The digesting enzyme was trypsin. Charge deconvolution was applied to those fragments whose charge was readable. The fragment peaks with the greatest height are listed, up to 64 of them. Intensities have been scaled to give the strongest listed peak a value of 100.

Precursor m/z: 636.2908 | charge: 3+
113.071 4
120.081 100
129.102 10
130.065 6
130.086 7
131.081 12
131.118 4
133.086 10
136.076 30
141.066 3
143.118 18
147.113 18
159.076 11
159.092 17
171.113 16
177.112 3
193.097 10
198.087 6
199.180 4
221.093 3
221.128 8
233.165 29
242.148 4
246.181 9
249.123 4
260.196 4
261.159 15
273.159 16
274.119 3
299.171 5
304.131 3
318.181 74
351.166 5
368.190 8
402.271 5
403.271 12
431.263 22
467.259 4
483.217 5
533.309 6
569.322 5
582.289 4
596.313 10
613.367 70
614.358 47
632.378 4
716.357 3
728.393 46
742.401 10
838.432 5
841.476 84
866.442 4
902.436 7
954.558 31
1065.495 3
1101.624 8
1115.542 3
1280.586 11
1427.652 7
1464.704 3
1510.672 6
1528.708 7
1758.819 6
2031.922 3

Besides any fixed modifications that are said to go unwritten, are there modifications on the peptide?
Yes. Modification entry: oxidation on M11.

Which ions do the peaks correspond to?
y1+ +K 147.11, y2+ +V 246.18, y4+ +HW 569.32, y5+ +M(+15.99) 716.36, y6+ +W 902.44, y7+ +Y 1065.50, y9+ +TN 1280.59, y10+ +F 1427.65, y11+ +T 1528.71, b2+ +AS 159.08, y1-H2O+ 129.10, y1-NH3+ 130.09, y6-CH4SO+ 838.43, y8-CH4SO+ 1115.54, y11-CH4SO+ 1464.70, b2-H2O+ 141.07, b3-H2O+ 198.09, a2+ 131.08, immonium F 120.08, immonium Y 136.08, immonium W 159.09

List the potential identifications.
ASGYTFTNYWM(+15.99)HWVK (0.99)

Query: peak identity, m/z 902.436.
The annotation at m/z 902.436 is y6+, which stands for the last 6 residues (WMHWVK), charge 1+.

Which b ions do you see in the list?
b2.

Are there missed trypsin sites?
The peptide contains none.

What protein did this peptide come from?
Anti-V3 immunglobulin heavy chain (A0A978W7D0), residues 24 to 38; the same sequence is also encoded elsewhere (other genes: 2).